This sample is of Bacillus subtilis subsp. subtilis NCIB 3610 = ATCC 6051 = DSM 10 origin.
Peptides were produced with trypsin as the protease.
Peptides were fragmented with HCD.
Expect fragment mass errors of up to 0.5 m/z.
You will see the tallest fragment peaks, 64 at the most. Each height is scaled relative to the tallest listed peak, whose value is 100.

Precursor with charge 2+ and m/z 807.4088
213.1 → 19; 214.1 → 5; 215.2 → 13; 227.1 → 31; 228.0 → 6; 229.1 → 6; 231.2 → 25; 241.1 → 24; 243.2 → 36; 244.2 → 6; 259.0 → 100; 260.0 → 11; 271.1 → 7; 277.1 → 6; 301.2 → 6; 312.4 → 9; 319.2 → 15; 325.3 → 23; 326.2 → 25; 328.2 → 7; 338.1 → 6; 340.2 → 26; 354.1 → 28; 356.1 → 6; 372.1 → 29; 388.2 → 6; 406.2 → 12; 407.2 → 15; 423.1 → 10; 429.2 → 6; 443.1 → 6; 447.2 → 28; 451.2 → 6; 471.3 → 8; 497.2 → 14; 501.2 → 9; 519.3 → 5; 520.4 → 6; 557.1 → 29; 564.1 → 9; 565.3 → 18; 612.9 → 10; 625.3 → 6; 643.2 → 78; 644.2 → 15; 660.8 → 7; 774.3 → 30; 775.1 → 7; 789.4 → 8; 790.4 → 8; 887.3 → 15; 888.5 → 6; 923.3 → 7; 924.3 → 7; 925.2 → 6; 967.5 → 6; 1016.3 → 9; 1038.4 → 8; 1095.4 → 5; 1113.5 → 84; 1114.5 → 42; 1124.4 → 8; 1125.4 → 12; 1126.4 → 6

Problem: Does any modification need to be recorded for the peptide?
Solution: No, there is none to report.

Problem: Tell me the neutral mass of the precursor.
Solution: Take the m/z, subtract 1.00728, multiply what remains by 2, and you get 1612.803 Da.

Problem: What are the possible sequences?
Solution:
* EEIEPEIMPVKGDK 99%

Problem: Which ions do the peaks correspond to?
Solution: [(231.2, "a2"), (241.1, "b2-18"), (259.0, "b2"), (301.2, "y3-18"), (319.2, "y3"), (354.1, "b3-18"), (372.1, "b3"), (429.2, "y4-18"), (447.2, "y4"), (501.2, "b4"), (612.9, "y11-18(2+)"), (625.3, "y6-18"), (643.2, "y6"), (644.2, "y6 isotope"), (774.3, "y7"), (775.1, "y7 isotope"), (887.3, "y8"), (1016.3, "y9"), (1095.4, "y10-18"), (1113.5, "y10"), (1114.5, "y10 isotope")]

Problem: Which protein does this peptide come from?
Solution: Aspartate-semialdehyde dehydrogenase (asd, Q04797), residues 181 to 194.

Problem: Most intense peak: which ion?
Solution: At m/z 259.0: b2, corresponding to the first 2 residues (EE), charge 1+.